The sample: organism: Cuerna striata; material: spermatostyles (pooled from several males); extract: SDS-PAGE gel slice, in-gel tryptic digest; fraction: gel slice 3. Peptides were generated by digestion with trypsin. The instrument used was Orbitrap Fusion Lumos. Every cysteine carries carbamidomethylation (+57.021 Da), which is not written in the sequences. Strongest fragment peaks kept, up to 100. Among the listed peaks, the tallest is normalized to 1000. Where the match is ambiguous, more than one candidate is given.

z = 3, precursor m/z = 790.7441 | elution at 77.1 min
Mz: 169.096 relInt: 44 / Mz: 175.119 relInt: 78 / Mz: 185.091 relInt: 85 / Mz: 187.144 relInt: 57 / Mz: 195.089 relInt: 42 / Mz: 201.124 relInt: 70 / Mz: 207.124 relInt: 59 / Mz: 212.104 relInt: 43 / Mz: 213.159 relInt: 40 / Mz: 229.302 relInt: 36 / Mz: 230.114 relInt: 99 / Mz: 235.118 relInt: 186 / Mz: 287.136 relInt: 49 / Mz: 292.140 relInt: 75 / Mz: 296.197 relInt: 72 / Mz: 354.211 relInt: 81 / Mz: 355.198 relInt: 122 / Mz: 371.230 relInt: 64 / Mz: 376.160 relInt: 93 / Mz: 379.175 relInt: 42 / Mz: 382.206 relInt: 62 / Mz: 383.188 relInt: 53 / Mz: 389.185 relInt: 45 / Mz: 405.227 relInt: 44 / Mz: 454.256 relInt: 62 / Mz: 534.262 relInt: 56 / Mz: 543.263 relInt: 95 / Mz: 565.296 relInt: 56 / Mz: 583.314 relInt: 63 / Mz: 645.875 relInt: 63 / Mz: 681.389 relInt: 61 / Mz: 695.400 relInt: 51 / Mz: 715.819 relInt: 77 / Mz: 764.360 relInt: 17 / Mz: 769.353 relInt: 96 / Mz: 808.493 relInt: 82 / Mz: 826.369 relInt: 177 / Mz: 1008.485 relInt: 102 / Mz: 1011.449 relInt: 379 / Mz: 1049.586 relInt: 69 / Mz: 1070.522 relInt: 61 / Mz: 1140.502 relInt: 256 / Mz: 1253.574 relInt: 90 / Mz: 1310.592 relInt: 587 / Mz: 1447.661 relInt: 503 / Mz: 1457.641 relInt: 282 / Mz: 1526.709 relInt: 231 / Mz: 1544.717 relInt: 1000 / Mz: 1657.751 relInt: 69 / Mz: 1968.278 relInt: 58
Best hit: QTGLVTLLPHGLEGQGPEHSSGR
Assignment confidence: almost certain, 99%
Mods: none
Bond coverage: 12 of 22
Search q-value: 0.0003
Neutral mass: 2369.210 Da
Order taken from the database: Q1-T2, L4-L8, G14-Q15, P17-E18, H19-G22
Peak identities: {"175.119": "y1", "195.089": "int HG", "201.124": "int VT", "207.124": "int PH-CO", "212.104": "b2-H2O", "213.159": "int LV", "230.114": "b2", "235.118": "int PH", "287.136": "b3", "292.140": "int PHG", "371.230": "int TGLV", "382.206": "b4-H2O", "383.188": "b4-NH3", "389.185": "y4-NH3", "534.262": "int PHGLE", "543.263": "y5", "583.314": "b6-NH3", "695.400": "b7-H2O", "715.819": "y14-NH3^2+", "764.360": "y15-NH3^2+", "769.353": "y7", "808.493": "b8-H2O", "826.369": "y8", "1011.449": "y10", "1140.502": "y11", "1253.574": "y12", "1310.592": "y13", "1447.661": "y14", "1526.709": "y15-H2O", "1544.717": "y15"}